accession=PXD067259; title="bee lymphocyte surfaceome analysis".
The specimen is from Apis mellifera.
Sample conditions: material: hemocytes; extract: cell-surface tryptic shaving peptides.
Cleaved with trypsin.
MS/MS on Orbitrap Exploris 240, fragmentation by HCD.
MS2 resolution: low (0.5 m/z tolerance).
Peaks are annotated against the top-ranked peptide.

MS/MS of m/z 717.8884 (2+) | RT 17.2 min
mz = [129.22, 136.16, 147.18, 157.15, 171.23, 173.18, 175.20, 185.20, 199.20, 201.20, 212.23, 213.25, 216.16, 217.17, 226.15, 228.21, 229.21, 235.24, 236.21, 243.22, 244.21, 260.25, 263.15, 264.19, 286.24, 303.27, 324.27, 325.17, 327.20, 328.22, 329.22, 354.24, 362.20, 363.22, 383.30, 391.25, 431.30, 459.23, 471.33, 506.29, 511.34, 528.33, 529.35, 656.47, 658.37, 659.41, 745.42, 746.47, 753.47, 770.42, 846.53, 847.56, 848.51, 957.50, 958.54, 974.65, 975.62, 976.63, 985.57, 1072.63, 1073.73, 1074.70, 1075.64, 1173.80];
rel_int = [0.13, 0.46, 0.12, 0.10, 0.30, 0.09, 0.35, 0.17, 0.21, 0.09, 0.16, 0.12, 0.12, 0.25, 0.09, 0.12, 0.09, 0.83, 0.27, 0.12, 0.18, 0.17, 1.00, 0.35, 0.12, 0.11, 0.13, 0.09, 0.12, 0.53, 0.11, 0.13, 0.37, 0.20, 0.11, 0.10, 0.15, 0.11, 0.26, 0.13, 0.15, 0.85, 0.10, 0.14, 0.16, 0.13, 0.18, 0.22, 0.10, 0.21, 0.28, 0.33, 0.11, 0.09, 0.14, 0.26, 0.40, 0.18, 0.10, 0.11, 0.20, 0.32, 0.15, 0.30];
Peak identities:
| m/z | ion |
|---|---|
| 263.15 | b2 |
| 235.24 | a2 |
| 362.20 | b3 |
| 175.20 | y1 |
| 846.53 | y8 |
| 974.65 | y9 |
| 1073.73 | y10 |
| 745.42 | y7 |
| 658.37 | y6 |
| 157.15 | y1-H2O |
| 957.50 | y9-NH3 |
Proposed peptide: YVVVQTSGGQQLR
Confidence: very strong
Modifications: none
Monoisotopic mass: 1433.7627 Da
Precursor error: -0.3 ppm
Intensity explained: 28%
Bonds covered: 7 of 12
Taxon: Apis mellifera
Observed mass: 1433.762 Da
Stretches of unproven order: Y1-V2, G8-L12